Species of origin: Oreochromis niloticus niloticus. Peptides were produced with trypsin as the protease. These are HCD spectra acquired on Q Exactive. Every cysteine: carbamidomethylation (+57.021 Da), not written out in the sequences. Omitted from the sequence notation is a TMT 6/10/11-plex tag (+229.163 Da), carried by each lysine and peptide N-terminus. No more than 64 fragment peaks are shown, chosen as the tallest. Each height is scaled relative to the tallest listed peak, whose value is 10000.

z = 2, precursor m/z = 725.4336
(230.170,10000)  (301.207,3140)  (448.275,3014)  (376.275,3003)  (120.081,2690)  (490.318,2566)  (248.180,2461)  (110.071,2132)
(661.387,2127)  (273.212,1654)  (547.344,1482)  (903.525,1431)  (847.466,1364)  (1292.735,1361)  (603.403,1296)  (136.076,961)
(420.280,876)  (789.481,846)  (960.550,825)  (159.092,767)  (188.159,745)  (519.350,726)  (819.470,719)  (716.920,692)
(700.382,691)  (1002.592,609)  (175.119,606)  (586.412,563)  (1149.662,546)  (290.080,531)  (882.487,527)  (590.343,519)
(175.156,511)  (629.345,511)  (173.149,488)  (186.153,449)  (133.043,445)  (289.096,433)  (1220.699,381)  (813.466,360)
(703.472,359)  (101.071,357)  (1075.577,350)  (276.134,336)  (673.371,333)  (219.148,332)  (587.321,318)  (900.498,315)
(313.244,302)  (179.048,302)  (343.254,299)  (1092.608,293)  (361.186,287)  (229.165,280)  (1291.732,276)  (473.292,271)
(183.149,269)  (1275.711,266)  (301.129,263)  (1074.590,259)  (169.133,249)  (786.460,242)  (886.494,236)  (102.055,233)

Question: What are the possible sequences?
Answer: AFVNWINK (0.99)

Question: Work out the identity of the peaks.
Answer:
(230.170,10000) [tag ion]  (301.207,3140) [b1]  (448.275,3014) [b2]  (376.275,3003) [y1]  (120.081,2690) [imm F]  (490.318,2566) [y2]  (248.180,2461) [unassigned]  (110.071,2132) [unassigned]
(661.387,2127) [b4]  (273.212,1654) [a1]  (547.344,1482) [b3]  (903.525,1431) [y5]  (847.466,1364) [b5]  (1292.735,1361) [unassigned]  (603.403,1296) [y3]  (136.076,961) [unassigned]
(420.280,876) [a2]  (789.481,846) [y4]  (960.550,825) [b6]  (159.092,767) [imm W]  (188.159,745) [unassigned]  (519.350,726) [a3]  (819.470,719) [a5]  (716.920,692) [precursor-NH3++]
(700.382,691) [unassigned]  (1002.592,609) [y6]  (175.119,606) [unassigned]  (586.412,563) [unassigned]  (1149.662,546) [y7]  (290.080,531) [unassigned]  (882.487,527) [unassigned]  (590.343,519) [unassigned]
(175.156,511) [unassigned]  (629.345,511) [unassigned]  (173.149,488) [unassigned]  (186.153,449) [unassigned]  (133.043,445) [unassigned]  (289.096,433) [unassigned]  (1220.699,381) [unassigned]  (813.466,360) [unassigned]
(703.472,359) [unassigned]  (101.071,357) [unassigned]  (1075.577,350) [unassigned]  (276.134,336) [unassigned]  (673.371,333) [unassigned]  (219.148,332) [unassigned]  (587.321,318) [unassigned]  (900.498,315) [unassigned]
(313.244,302) [unassigned]  (179.048,302) [unassigned]  (343.254,299) [unassigned]  (1092.608,293) [unassigned]  (361.186,287) [internal FVN]  (229.165,280) [unassigned]  (1291.732,276) [unassigned]  (473.292,271) [y2-NH3]
(183.149,269) [unassigned]  (1275.711,266) [unassigned]  (301.129,263) [internal NW]  (1074.590,259) [b7]  (169.133,249) [unassigned]  (786.460,242) [unassigned]  (886.494,236) [y5-NH3]  (102.055,233) [unassigned]

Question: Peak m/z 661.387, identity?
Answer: m/z 661.387 is labelled b4, which refers to the first 4 residues (AFVN), charge 1+.

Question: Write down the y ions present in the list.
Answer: y1, y2, y3, y4, y5, y6 and y7.